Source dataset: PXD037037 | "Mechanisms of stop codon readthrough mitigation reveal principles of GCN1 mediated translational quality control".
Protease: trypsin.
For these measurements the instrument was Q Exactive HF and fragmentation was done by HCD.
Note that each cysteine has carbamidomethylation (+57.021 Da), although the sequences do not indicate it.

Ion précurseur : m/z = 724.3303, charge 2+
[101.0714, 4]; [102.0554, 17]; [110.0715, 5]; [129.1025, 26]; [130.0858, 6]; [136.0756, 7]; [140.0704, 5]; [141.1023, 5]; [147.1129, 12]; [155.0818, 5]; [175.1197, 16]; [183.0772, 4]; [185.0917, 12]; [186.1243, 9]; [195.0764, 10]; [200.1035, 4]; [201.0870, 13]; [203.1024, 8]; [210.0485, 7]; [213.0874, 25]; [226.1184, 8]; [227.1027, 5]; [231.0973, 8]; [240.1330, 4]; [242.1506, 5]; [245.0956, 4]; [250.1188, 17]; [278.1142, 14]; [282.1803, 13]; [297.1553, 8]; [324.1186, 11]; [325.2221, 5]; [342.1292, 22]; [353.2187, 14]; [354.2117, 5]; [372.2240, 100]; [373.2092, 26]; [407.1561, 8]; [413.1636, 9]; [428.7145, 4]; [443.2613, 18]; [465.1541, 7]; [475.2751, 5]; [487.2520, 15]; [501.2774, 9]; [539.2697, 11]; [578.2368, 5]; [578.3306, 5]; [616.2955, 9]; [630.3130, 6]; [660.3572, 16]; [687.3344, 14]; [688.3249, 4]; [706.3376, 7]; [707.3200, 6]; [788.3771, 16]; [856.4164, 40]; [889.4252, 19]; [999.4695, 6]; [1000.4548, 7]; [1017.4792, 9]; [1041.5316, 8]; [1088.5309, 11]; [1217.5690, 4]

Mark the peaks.
101.0714 is imm(Q); 102.0554 is a1; 129.1025 is y1-H2O; 130.0858 is y1-NH3; 147.1129 is y1; 203.1024 is a2; 213.0874 is b2-H2O; 231.0973 is b2; 342.1292 is b3-H2O; 373.2092 is y3; 413.1636 is b4-H2O; 487.2520 is y4; 616.2955 is y5; 687.3344 is y6; 788.3771 is y7; 889.4252 is y8; 999.4695 is y9-H2O; 1000.4548 is y9-NH3; 1017.4792 is y9; 1088.5309 is y10; 1217.5690 is y11

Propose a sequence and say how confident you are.
* ETEAQTTAENPEK - 0.99
Likely also present: NYEGKPEEPTQR, 2+, precursor 724.35. Ions: 175.1197 is y1; 278.1142 is b2; 407.1561 is b3; 501.2774 is y4; 856.4164 is y7; 1041.5316 is y9